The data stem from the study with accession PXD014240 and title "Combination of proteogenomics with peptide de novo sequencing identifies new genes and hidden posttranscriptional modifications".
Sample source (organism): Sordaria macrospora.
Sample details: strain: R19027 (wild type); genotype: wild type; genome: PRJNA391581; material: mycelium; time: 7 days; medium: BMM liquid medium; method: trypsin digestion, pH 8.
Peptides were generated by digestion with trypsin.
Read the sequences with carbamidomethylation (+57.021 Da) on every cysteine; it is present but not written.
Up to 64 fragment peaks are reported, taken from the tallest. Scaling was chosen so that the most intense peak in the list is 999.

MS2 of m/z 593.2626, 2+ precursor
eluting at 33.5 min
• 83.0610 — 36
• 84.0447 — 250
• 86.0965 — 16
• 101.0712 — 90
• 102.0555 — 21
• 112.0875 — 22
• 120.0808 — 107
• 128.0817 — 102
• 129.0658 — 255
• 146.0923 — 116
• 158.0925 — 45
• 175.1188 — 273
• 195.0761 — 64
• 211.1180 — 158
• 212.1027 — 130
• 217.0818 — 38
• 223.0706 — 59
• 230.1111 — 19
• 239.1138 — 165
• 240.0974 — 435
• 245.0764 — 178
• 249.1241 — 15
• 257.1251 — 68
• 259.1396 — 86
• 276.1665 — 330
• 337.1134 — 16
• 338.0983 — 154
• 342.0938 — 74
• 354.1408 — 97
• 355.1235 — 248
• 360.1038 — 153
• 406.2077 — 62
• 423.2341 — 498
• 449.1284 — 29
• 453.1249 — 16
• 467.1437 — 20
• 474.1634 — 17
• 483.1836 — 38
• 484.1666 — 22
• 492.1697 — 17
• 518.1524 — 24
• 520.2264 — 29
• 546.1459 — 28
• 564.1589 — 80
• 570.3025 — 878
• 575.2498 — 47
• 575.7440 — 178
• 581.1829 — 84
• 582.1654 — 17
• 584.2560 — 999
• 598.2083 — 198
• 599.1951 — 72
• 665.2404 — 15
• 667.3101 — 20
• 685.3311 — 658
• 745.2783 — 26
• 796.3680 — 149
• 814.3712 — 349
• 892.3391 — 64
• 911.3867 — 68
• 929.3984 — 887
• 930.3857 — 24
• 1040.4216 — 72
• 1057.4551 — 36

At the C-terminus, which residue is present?
Arginine, symbol R.

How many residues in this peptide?
Number of residues: 9.

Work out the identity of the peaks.
175.1188 = y1 +R, 276.1665 = y2 +T, 423.2341 = y3 +F, 570.3025 = y4 +F, 685.3311 = y5 +D, 814.3712 = y6 +E, 929.3984 = y7 +D, 1057.4551 = y8 +Q, 257.1251 = b2 +QQ, 158.0925 = y1-NH3, 259.1396 = y2-NH3, 406.2077 = y3-NH3, 796.3680 = y6-H2O, 911.3867 = y7-H2O, 1040.4216 = y8-NH3, 520.2264 = y8-H2O²⁺, 239.1138 = b2-H2O, 240.0974 = b2-NH3, 354.1408 = b3-H2O, 355.1235 = b3-NH3, 483.1836 = b4-H2O, 484.1666 = b4-NH3, 598.2083 = b5-H2O, 599.1951 = b5-NH3, 745.2783 = b6-H2O, 892.3391 = b7-H2O, 101.0712 = a1, 584.2560 = precursor-H2O²⁺, 217.0818 = int DE-CO, 245.0764 = int DE, 249.1241 = int FT, 342.0938 = int DED-H2O, 360.1038 = int DED, 84.0447 = imm. E-H2O, 102.0555 = imm. E, 112.0875 = imm. R-NH3, 120.0808 = imm. F

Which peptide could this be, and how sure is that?
QQDEDFFTR
Confidence: 99%

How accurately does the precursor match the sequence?
Since the calculated m/z is 593.2622, the error works out to +0.7 ppm.

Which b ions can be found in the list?
b2.

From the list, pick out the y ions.
y1, y2, y3, y4, y5, y6, y7 and y8.